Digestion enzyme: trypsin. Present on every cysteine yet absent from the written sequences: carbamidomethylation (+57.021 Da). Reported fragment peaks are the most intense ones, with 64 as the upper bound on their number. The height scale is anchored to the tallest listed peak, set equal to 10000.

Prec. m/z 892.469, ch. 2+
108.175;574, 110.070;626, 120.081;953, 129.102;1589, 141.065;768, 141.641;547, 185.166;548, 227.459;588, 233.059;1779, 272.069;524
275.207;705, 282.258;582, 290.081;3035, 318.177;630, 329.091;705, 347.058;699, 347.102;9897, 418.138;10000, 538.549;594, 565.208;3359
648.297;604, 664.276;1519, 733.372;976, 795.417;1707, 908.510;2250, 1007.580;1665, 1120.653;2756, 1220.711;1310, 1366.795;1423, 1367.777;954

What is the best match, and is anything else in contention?
* (+27.99)-GM(+15.99)GGAFVLVLYDEIKK | 0.90

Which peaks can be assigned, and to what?
120.08 (imm F) | 129.10 (y1-H2O) | 233.06 (b2) | 272.07 (b3-H2O) | 275.21 (y2) | 290.08 (b3) | 329.09 (b4-H2O) | 347.10 (b4) | 418.14 (b5) | 565.21 (b6) | 664.28 (b7) | 795.42 (y6) | 908.51 (y7) | 1007.58 (y8) | 1120.65 (y9) | 1366.80 (y11)

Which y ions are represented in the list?
y2, y6, y7, y8, y9 and y11.

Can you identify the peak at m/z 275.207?
Assignment for m/z 275.207: y2, i.e. the last 2 residues (KK), charge 1+.

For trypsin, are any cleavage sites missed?
1 skipped, after K15.